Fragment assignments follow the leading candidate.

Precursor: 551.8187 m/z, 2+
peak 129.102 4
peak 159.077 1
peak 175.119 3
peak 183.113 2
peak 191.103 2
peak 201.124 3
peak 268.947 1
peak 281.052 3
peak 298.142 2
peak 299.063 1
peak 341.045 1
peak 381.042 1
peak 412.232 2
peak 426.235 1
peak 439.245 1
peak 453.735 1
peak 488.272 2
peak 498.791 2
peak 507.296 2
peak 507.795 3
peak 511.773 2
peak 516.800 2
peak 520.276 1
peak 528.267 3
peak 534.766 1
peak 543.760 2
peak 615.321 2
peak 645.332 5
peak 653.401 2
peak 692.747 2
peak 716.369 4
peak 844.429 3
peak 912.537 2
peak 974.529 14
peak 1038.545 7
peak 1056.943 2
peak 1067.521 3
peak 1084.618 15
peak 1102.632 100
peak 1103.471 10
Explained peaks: 191.103 [y_2], 439.245 [y_8^2], 974.529 [y_9], 426.235 [b_4], 653.401 [b_6], 912.537 [b_8], 507.296 [b_9^2], 1102.632 [prec]
Assignment: KPAEVKKMTA, 0.90
PTMs: none
Calculated monoisotopic mass: 1101.6216 Da
Error: +1.1 ppm
Taxon: Homo sapiens
Precursor neutral mass: 1101.623 Da
Residues whose order the peaks leave open: A3-E4, V5-K6, K7-M8

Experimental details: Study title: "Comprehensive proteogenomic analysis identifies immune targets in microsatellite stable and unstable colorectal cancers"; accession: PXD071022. Sample origin: Homo sapiens. Sample conditions: material: primary tumor tissue (colon); clinical group: colorectal adenocarcinoma; extract: HLA class I peptides (W6/32 immunoprecipitation). Digestion enzyme: none used. The instrument used was Orbitrap Ascend.